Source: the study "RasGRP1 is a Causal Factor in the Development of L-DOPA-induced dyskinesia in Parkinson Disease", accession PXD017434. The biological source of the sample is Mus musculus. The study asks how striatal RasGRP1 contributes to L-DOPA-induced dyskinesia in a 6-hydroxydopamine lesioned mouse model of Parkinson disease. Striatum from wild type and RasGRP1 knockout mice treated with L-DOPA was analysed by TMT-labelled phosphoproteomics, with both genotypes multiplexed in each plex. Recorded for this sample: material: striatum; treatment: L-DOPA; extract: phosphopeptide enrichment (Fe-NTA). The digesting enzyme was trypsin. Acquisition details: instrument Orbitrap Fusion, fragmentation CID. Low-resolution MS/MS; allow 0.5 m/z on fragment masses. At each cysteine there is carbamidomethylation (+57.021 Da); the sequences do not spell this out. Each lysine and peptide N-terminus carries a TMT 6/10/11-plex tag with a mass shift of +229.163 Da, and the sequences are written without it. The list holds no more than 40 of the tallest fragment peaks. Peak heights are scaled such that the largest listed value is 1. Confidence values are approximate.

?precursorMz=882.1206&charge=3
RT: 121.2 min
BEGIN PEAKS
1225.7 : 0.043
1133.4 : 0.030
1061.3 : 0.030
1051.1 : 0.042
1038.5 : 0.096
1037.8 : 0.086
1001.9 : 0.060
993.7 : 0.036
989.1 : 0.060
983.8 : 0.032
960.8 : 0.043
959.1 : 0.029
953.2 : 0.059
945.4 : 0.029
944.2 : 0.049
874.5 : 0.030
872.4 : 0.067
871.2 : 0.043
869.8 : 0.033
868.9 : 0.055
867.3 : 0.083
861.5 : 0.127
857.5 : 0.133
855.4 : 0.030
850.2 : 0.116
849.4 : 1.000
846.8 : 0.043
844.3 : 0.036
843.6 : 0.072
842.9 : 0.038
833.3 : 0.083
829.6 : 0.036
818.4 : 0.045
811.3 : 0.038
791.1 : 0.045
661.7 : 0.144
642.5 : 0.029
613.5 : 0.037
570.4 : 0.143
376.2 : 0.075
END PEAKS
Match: IMAPPERDLS(+79.97)PSEGDVAPPK
Chance of being right: 90%
Mods: phosphorylation on S10
Chemical formula: C107[13C]8H189N26[15N]2O38PS
Theoretical neutral mass: 2643.3385 Da
Mass error: +0.6 ppm
Intensity explained: 54%
Organism: Mus musculus
Precursor neutral mass: 2643.340 Da
Order not shown by the fragments: I1-P4, P5-S10, P11-E13, D15-A17
Peak identities:
y1 +K: 376.2
y3 +PP: 570.4
y6 +DVA: 855.4
y10: 1225.7
y10²⁺: 613.5
b4: 642.5
b13²⁺: 867.3
b17²⁺: 1038.5
b10-H3PO4²⁺: 661.7
b14-H3PO4²⁺: 846.8
b17-H3PO4²⁺: 989.1
p-H3PO4³⁺: 849.4